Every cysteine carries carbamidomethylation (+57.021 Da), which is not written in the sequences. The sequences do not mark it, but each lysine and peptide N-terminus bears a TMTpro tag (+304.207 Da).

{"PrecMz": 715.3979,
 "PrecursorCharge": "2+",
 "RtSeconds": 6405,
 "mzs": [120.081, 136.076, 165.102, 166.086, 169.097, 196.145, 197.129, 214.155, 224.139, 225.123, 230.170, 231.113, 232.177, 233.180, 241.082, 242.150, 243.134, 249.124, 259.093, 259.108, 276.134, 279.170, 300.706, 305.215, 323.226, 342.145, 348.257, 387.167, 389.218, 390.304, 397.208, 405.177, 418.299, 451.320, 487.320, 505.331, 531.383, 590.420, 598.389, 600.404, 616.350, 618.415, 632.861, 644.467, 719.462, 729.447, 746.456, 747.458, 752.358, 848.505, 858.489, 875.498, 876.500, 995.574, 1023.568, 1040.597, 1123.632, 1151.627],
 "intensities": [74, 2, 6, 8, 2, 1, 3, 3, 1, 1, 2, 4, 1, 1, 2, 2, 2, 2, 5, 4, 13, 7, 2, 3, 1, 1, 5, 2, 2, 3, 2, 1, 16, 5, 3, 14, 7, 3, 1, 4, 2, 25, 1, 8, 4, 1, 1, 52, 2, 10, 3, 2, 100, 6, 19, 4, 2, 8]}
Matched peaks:
ion	m/z
y1	166.086
y2	279.170
b1	418.299
b2	505.331
b3	618.415
b4	747.458
b5	876.500
b6	1023.568
b7	1151.627
y3-H2O	389.218
b2-H2O	487.320
b3-H2O	600.404
b4-H2O	729.447
b5-H2O	858.489
a1	390.304
a3	590.420
a4	719.462
a5	848.505
a6	995.574
a7	1123.632
internal QL-CO	214.155
internal LE-H2O	225.123
internal EE-H2O	241.082
internal QL	242.150
internal LE	243.134
internal EE	259.093
internal FQ	276.134
internal EFQ-H2O	387.167
internal EFQ	405.177
imm(F)	120.081
tag ion	305.215
Proposed peptide: LSLEEFQLF 0.99
Theoretical neutral mass: 1428.7825 Da
Intensity explained: 84%
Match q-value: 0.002
Species: Rattus norvegicus
Measured neutral mass: 1428.781 Da
Peptide ends: one end was not made by the enzyme

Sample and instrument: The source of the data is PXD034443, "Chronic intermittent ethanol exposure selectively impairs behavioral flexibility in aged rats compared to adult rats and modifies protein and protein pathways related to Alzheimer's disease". Sample organism: Rattus norvegicus. Recorded for this sample: material: hippocampus; time: aged (70 weeks old at start); tmt mix: ethanol gavage and water gavage rats; fraction: 7. Proteolysis: trypsin. Note that the instrument was Q Exactive HF.